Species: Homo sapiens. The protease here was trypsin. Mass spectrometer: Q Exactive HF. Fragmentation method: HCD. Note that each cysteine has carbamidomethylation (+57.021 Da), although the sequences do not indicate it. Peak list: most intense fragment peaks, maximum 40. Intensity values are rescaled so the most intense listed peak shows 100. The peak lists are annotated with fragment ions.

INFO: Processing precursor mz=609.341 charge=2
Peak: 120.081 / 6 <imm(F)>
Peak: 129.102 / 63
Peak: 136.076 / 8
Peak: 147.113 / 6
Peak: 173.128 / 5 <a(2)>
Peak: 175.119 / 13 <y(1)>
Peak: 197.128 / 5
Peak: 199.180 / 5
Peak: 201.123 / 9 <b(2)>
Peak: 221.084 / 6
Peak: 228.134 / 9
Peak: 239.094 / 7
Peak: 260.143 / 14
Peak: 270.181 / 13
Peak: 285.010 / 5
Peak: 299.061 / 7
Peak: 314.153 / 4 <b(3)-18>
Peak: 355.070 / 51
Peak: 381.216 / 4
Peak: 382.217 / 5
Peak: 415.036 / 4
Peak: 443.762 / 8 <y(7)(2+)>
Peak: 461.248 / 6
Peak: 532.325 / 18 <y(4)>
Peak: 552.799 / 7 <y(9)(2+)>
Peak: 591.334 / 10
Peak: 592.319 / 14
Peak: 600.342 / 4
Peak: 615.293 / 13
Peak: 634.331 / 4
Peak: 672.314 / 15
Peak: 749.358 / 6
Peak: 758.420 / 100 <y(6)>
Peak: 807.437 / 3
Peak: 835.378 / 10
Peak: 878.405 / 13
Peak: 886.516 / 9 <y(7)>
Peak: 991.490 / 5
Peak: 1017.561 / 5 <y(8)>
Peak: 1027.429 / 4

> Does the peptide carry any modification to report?
No modifications to list.

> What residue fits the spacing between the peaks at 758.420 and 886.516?
Spacing 128.096 -> lysine (K), residue mass 128.095.

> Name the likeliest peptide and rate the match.
1. LSMKPEPLFR (prob. 99%)

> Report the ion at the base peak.
The signal at m/z 758.420 is annotated y(6): the last 6 residues (PEPLFR), charge 1+.

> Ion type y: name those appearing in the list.
y1, y4, y6, y7, y8 and y9.